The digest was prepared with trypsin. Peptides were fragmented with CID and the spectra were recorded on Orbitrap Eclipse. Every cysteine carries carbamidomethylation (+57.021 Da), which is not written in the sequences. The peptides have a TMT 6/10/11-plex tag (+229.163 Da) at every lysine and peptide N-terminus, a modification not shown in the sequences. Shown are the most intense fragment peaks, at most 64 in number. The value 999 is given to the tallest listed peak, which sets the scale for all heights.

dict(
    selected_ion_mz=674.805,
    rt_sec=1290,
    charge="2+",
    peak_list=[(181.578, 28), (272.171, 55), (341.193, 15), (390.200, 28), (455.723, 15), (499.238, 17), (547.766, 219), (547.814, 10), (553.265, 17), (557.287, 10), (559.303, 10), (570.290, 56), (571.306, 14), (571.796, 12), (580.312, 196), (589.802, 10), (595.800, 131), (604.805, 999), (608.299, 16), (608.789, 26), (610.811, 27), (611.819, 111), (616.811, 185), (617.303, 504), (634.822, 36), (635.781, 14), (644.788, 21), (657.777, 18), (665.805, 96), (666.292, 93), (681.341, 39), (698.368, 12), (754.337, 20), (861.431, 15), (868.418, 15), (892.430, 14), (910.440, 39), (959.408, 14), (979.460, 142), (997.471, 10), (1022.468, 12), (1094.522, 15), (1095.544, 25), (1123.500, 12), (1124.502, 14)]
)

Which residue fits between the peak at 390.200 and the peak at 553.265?
A gap of 163.065 fits tyrosine (Y), residue mass 163.063.

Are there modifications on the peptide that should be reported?
Yes. To be listed: phosphorylation on S6.

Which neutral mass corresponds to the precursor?
M = (m/z − 1.00728) × 2 = 1347.595 Da.

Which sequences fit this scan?
CYSNRS(ph)PR (confidence 99%)

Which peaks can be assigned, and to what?
272.171: y2, 959.408: y7, 390.200: b1, 553.265: b2, 754.337: b4, 910.440: b5, 455.723: b5++, 341.193: y3-H3PO4, 698.368: y6-H3PO4, 861.431: y7-H3PO4, 892.430: b5-H2O, 979.460: b6-H3PO4, 665.805: precursor-H2O++, 666.292: precursor-NH3++

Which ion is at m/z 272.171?
For m/z 272.171, the assignment is y2: the last 2 residues (PR), charge 1+.

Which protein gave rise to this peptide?
RNA-binding protein, putative (PF3D7_1004400, Q8IJZ3), residues 132 to 139.

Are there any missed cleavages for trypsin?
1, C-terminal to R5.

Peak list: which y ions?
y2 and y7.